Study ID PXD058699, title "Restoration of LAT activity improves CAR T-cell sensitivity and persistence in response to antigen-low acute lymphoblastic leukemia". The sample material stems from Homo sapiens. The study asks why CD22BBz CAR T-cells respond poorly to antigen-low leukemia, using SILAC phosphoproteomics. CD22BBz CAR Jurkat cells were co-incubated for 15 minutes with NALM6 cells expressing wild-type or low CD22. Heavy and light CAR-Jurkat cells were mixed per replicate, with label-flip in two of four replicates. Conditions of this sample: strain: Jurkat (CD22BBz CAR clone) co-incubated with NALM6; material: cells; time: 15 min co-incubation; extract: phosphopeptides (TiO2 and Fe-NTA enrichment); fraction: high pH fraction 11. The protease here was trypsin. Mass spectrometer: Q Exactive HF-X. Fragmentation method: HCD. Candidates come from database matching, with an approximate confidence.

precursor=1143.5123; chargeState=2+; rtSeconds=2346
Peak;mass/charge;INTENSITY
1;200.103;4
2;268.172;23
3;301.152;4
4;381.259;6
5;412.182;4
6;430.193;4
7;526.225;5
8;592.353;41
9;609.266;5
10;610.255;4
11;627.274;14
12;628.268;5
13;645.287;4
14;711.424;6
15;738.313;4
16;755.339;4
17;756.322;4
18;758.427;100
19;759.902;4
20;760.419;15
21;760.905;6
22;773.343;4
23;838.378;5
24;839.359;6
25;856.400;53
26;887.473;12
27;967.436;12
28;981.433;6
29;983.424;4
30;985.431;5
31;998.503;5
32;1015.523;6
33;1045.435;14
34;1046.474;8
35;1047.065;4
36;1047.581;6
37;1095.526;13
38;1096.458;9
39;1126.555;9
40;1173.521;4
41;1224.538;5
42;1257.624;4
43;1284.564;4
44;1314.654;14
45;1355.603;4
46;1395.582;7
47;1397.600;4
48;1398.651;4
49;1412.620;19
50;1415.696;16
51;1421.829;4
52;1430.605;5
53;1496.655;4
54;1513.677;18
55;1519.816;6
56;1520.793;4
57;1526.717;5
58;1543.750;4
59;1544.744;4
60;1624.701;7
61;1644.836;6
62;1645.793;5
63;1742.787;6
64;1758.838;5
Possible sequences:
1) ETAQNTQTGNQQEPS(+79.97)PNLSR(+6.02) (prob. 99%)
PTMs: phosphorylation on S15 and a heavy SILAC label on R20
Theoretical neutral mass: 2285.0017 Da
Error: +3.7 ppm
Intensity explained: 78%
Bonds covered: 13 of 19
Protein match: Structure-specific endonuclease subunit SLX4 (SLX4, Q8IY92)
Protein positions: 155-174
Protein's organism: Homo sapiens
Order taken from the database: E1-Q4, P14-S15, P16-N17, S19-R20
Assignments: 758.427 [y7-H3PO4], 856.400 [y7], 592.353 [y5], 268.172 [y2], 1412.620 [y12], 1513.677 [y13], 1415.696 [y13-H3PO4], 1045.435 [b10], 627.274 [b6-H2O], 1314.654 [y12-H3PO4], 967.436 [y8-H2O], 887.473 [y8-H3PO4], 1096.458 [y9-NH3], 1624.701 [y14-NH3], 1395.582 [y12-NH3], 839.359 [y7-NH3], 1015.523 [y9-H3PO4], 1742.787 [y15], 381.259 [y3], 1224.538 [y10-NH3], 838.378 [y7-H2O], 628.268 [b6-NH3], 985.431 [y8], 1430.605 [b13], 526.225 [b5-H2O], 1758.838 [y16-H3PO4], 1544.744 [y14-H3PO4 13C], 1173.521 [b11], 755.339 [b7-H2O], 301.152 [internal TAQ], 1257.624 [y11-H3PO4], 200.103 [internal AQ], 773.343 [b7], 1355.603 [y11], 1543.750 [y14-H3PO4], 645.287 [b6], 1284.564 [b12-NH3], 756.322 [b7-NH3], 1496.655 [y13-NH3], 412.182 [b4-H2O], 430.193 [b4]